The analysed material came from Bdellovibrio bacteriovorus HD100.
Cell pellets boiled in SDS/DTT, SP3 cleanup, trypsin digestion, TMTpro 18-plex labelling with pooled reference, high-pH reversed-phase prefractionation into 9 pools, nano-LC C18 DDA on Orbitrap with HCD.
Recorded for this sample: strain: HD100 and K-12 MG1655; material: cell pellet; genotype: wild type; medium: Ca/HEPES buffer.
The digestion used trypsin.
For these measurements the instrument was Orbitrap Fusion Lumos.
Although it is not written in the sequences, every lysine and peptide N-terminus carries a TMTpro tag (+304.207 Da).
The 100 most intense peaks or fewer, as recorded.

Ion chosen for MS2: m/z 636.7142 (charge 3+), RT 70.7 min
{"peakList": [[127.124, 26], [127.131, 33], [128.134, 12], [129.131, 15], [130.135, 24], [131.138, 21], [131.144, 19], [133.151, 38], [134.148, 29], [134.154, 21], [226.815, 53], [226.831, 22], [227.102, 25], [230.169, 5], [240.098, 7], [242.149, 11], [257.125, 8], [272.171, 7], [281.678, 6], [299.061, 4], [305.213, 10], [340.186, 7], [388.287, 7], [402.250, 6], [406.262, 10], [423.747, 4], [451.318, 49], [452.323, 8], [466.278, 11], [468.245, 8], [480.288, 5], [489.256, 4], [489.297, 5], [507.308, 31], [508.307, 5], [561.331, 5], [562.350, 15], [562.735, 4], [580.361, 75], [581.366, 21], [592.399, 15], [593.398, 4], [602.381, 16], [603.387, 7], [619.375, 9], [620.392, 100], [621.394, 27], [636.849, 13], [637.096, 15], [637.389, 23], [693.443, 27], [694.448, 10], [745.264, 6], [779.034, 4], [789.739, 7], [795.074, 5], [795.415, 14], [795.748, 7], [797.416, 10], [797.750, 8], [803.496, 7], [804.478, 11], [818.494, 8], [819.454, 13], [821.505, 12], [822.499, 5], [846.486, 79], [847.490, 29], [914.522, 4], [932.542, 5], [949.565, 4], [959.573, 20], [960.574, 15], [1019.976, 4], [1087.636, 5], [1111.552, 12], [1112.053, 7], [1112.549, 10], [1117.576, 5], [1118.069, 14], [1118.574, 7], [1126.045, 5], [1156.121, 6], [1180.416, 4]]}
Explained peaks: 451.318 = y1 +K, 580.361 = y2 +E, 693.443 = y3 +I, 821.505 = y4 +Q, 949.565 = y5 +Q, 406.262 = b1 +T, 507.308 = b2 +T, 620.392 = b3 +L, 846.486 = b5 +PE, 959.573 = b6 +I, 1087.636 = b7 +Q, 562.350 = y2-H2O, 281.678 = y2-H2O^2, 803.496 = y4-H2O, 804.478 = y4-NH3, 402.250 = y4-H2O^2, 932.542 = y5-NH3, 466.278 = y5-H2O^2, 489.297 = b2-H2O, 602.381 = b3-H2O, 592.399 = a3, 818.494 = a5, 227.102 = internal-PE, 242.149 = internal-IQ, 257.125 = internal-QQ, 340.186 = internal-LPE, 468.245 = internal-PEIQ, 305.213 = whole tag, 127.124 = reporter ion, 127.131 = reporter ion, 128.134 = reporter ion, 129.131 = reporter ion, 130.135 = reporter ion, 131.138 = reporter ion, 131.144 = reporter ion, 133.151 = reporter ion, 134.148 = reporter ion, 134.154 = reporter ion, 452.323 = y1+i, 508.307 = b2+i, 581.366 = y2+i, 593.398 = a3+i, 603.387 = b3-H2O+i, 621.394 = b3+i, 694.448 = y3+i, 847.490 = b5+i, 960.574 = b6+i
Top hit: TTLPEIQQIEK (confidence 99%)
Mods: only the fixed ones
Formula: C73[13C]14H148N16[15N]4O26
Precursor error: -0.9 ppm
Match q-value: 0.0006
Source protein: Zinc carboxypeptidase-related protein (Bd2418, Q6MKH4)
Residues: 2-12
Organism: Bdellovibrio bacteriovorus
Precursor neutral mass: 1907.121 Da